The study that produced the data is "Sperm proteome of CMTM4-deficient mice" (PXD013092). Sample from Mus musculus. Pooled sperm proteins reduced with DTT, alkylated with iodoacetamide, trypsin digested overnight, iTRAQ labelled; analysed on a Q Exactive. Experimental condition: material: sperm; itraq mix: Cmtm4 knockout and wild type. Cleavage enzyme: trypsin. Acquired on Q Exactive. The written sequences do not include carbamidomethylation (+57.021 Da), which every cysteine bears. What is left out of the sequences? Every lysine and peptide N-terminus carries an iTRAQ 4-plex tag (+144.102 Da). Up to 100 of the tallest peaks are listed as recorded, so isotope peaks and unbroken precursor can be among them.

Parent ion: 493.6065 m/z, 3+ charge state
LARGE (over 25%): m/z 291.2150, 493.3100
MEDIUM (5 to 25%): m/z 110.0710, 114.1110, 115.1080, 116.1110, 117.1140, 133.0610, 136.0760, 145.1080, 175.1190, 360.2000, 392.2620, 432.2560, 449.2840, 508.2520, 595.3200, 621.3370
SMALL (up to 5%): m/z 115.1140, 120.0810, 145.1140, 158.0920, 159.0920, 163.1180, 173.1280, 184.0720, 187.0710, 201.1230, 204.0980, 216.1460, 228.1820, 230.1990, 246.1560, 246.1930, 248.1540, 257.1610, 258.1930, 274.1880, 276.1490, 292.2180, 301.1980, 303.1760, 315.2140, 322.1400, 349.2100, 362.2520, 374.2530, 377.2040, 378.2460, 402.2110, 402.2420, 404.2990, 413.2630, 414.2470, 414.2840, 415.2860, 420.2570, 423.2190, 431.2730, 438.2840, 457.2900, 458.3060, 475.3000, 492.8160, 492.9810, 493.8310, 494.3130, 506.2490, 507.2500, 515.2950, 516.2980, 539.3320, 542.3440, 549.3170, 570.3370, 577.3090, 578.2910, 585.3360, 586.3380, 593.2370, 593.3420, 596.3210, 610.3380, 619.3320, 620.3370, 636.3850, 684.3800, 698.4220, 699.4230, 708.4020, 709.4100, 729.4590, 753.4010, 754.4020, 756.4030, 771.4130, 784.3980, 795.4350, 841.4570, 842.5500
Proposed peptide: ASGPLNSLYGTVR
Estimated confidence: 0.99
Close rivals: none
Chemical formula: C62[13C]3H107N18[15N]O20; Intensity explained: 33%; Backbone bonds with an ion: 10 of 12; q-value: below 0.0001
Interpreted peaks: 114.1110 = reporter ion, 115.1080 = reporter ion, 115.1140 = reporter ion, 116.1110 = reporter ion, 117.1140 = reporter ion, 136.0760 = imm Y, 145.1080 = cleaved tag, 158.0920 = y1-NH3, 175.1190 = y1, 216.1460 = b1, 257.1610 = y2-NH3, 274.1880 = y2, 303.1760 = b2, 322.1400 = int(YGT), 360.2000 = b3, 414.2470 = y4-H2O, 432.2560 = y4, 542.3440 = a5, 570.3370 = b5, 577.3090 = y5-H2O, 578.2910 = y5-NH3, 595.3200 = y5, 596.3210 = y5 isotope, 684.3800 = b6, 708.4020 = y6, 709.4100 = y6 isotope, 753.4010 = b7-H2O, 754.4020 = b7-H2O isotope, 771.4130 = b7, 795.4350 = y7